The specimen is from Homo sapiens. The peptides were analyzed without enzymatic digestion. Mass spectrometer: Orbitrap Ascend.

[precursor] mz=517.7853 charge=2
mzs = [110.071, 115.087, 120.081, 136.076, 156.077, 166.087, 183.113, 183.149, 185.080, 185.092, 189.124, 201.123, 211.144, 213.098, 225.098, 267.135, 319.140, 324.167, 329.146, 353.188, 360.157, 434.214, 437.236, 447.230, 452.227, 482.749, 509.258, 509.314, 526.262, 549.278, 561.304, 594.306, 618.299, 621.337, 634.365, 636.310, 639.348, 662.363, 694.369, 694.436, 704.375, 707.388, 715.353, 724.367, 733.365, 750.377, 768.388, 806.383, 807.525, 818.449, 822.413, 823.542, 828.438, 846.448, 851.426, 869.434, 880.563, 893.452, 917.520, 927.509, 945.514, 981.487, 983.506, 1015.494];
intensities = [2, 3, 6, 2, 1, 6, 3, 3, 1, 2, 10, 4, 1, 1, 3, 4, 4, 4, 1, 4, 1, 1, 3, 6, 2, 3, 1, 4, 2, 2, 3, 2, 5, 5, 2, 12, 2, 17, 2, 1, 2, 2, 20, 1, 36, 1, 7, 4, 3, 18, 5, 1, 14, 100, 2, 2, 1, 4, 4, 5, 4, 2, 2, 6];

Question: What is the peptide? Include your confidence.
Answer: SPHGLGSPLVA, 99%

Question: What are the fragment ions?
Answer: 189.124 [y2], 185.092 [b2], 549.278 [b6], 636.310 [b7], 733.365 [b8], 846.448 [b9], 945.514 [b10], 618.299 [b7-H2O], 715.353 [b8-H2O], 828.438 [b9-H2O], 927.509 [b10-H2O], 818.449 [a9], 917.520 [a10], 183.149 [int PL-CO], 211.144 [int PL], 110.071 [H immonium]

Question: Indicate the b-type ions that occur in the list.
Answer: b2, b6, b7, b8, b9 and b10.